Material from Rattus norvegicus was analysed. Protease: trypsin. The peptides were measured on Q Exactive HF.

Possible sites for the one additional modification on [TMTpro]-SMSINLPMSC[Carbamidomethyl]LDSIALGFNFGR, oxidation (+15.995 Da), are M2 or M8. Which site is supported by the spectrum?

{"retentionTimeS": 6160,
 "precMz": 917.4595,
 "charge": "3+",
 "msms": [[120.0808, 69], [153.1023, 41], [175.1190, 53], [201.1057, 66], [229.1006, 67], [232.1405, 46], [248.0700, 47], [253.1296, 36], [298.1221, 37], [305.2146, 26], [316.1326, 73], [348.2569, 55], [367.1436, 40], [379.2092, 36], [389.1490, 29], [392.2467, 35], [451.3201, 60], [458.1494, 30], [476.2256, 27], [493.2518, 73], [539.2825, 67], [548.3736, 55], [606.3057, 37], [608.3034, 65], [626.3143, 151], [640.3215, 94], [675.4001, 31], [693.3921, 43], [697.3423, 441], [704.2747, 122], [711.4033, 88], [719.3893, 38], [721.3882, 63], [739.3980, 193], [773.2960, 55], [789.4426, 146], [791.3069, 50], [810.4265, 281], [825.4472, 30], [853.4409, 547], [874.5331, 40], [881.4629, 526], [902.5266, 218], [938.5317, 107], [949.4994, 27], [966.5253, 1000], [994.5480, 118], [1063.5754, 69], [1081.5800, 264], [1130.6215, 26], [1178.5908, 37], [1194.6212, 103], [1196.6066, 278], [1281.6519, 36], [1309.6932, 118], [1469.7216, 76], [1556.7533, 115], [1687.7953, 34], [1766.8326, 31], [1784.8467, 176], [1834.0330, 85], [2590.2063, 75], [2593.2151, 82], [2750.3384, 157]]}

Checked against b4 at 739.3980, b5 at 853.4409 and b6 at 966.5253: M2 fits, no fit for M8. The modification lies on M2, hence [TMTpro]-SM[Oxidation]SINLPMSC[Carbamidomethyl]LDSIALGFNFGR.

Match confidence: 99%
Fragment assignments: 120.0808: immonium F, 175.1190: y1, 201.1057: int PM-CO, 229.1006: int PM, 232.1405: y2, 248.0700: int SC[Carbamidomethyl], 298.1221: int PMS-H2O, 305.2146: whole tag, 316.1326: int PMS, 379.2092: y3, 389.1490: int C[Carbamidomethyl]LD, 392.2467: b1, 476.2256: y4-NH3, 493.2518: y4, 539.2825: b2, 608.3034: b3-H2O, 626.3143: b3, 640.3215: y5, 675.4001: b4-CH4SO, 697.3423: y6, 704.2747: int PMSC[Carbamidomethyl]LD, 711.4033: a4, 721.3882: b4-H2O, 739.3980: b4, 789.4426: b5-CH4SO, 810.4265: y7, 825.4472: a5, 853.4409: b5, 881.4629: y8, 902.5266: b6-CH4SO, 938.5317: a6, 949.4994: b6-NH3, 966.5253: b6, 994.5480: y9, 1063.5754: b7, 1081.5800: y10, 1130.6215: b8-CH4SO, 1178.5908: y11-H2O, 1194.6212: b8, 1196.6066: y11, 1281.6519: b9, 1309.6932: y12, 1469.7216: y13, 1556.7533: y14, 1687.7953: y15, 1766.8326: y16-H2O, 1784.8467: y16